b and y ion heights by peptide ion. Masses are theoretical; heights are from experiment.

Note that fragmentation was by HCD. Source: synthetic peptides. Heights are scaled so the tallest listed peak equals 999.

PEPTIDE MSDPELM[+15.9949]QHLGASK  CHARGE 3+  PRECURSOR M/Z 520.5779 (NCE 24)
147.113	20	y1
219.080	160	b2
234.145	20	y2
334.107	100	b3
362.203	30	y4
444.224	20	y8++
475.287	20	y5
500.766	40	y9++
565.287	30	y10++
612.346	20	y6
613.814	999	y11++
671.327	509	y12++
714.843	729	y13++
740.405	20	y7
887.440	40	y8
1000.524	20	y9

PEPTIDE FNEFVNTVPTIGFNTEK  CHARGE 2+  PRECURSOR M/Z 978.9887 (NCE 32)
147.113	30	y1
262.119	350	b2
276.155	20	y2
377.203	50	y3
391.161	500	b3
491.246	150	y4
538.230	120	b4
637.298	50	b5
638.314	90	y5
695.336	330	y6
808.420	110	y7
852.389	20	b7
909.468	40	y8
1006.520	999	y9
1105.589	130	y10
1206.636	80	y11
1320.679	150	y12
1419.748	60	y13

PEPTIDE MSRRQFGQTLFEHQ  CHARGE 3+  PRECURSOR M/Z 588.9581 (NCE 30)
147.076	340	y1
284.135	160	y2
413.178	20	y3
432.219	10	b7++
496.248	20	b8++
560.246	20	y4
603.314	90	b10++
673.330	10	y5
676.848	160	b11++
741.370	999	b12++
774.378	20	y6
809.899	370	b13++